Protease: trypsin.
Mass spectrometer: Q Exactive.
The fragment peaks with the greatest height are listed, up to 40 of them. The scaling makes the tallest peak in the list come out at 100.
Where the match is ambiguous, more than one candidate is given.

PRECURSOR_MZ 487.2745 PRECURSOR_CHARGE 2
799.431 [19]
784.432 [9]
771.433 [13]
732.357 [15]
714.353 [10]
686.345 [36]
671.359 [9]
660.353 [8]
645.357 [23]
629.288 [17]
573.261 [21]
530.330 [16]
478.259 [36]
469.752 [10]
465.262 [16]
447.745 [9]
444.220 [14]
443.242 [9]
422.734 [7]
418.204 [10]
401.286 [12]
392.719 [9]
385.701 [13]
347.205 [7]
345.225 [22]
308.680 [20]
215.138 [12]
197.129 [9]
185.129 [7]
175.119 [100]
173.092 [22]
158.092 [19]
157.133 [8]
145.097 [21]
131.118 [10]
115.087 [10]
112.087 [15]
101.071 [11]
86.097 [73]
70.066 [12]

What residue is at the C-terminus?
Arginine, symbol R.

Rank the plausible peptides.
ATRDELIR [secure, 99%]

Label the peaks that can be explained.
imm(L/I) at 86.10, imm(R-NH3) at 112.09, a_2 at 145.10, y_1-NH3 at 158.09, b_2 at 173.09, y_1 at 175.12, y_6-NH3++ at 392.72, y_3 at 401.29, y_7-NH3++ at 443.24, b_4 at 444.22, y_4 at 530.33, b_5 at 573.26, y_5 at 645.36, b_6 at 686.35, a_7 at 771.43, y_6-NH3 at 784.43, b_7 at 799.43

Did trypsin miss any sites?
Missed sites: 1, after R3.